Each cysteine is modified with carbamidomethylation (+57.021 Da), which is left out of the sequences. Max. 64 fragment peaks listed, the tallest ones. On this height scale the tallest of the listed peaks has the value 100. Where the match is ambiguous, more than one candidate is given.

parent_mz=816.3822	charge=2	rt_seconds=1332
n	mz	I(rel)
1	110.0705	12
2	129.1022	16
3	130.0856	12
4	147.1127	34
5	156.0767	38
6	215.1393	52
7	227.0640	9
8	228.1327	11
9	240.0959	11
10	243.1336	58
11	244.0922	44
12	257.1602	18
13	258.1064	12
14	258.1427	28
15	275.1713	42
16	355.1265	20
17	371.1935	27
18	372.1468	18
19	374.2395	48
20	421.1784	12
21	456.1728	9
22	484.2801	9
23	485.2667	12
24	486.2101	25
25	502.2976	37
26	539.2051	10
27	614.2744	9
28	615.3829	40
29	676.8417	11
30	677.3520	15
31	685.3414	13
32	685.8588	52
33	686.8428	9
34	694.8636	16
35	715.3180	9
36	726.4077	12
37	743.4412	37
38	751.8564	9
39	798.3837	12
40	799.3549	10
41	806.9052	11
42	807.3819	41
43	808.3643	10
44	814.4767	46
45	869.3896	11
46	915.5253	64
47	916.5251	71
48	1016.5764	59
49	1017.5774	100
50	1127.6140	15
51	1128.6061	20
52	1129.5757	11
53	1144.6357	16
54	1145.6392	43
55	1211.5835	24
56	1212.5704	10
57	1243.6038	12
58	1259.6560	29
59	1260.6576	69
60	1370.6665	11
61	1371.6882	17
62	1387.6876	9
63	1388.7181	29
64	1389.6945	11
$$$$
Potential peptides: {"EGPHPAWSQQVTSAH": "35%"}
Annotation:
m/z 807.3819: parent-H2O++
m/z 156.0767: y1
m/z 1211.5835: y11
m/z 421.1784: b4
m/z 110.0705: imm. H
m/z 751.8564: y14++

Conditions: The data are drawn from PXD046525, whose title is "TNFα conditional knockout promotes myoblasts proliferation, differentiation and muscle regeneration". Source species: Mus musculus. Sample details: material: primary myoblasts; genotype: floxed control (Tnf flox); time: 2 days differentiation; extract: nuclear protein fraction. The proteins were cleaved with trypsin. How were the spectra acquired? On Orbitrap Exploris 480, using HCD.